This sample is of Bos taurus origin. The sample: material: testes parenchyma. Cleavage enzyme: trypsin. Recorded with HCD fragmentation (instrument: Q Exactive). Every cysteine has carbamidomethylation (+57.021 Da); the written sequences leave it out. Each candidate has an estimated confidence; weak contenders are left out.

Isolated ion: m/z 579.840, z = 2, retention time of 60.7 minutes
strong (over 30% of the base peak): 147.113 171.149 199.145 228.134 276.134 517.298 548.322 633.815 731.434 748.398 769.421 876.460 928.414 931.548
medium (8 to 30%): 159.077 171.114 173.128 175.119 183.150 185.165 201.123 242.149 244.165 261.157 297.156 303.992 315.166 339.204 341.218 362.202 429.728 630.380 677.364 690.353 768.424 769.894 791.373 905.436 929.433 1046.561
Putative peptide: LNSLTIPSVSK
Match probability: 99%
Formula: C51H91N13O17; Cleavages seen: 6 of 10; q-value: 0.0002; Source protein: Guided entry of tail-anchored proteins factor (CAMLG, Q32LF9); Position in protein: 70-80; Observed mass: 1157.665 Da; Stretches of unproven order: L1-N2, P7-S10
Ions assigned:
147.113  y1
517.298  y5
630.380  y6
731.434  y7
931.548  y9
228.134  b2
315.166  b3
297.156  b3-H2O
Probably co-isolated: LGIQAEPLYR [z=2] - b2 171.114, y1 175.119, y4 548.322, y5 677.364, y6 748.398, y7 876.460, y9 1046.561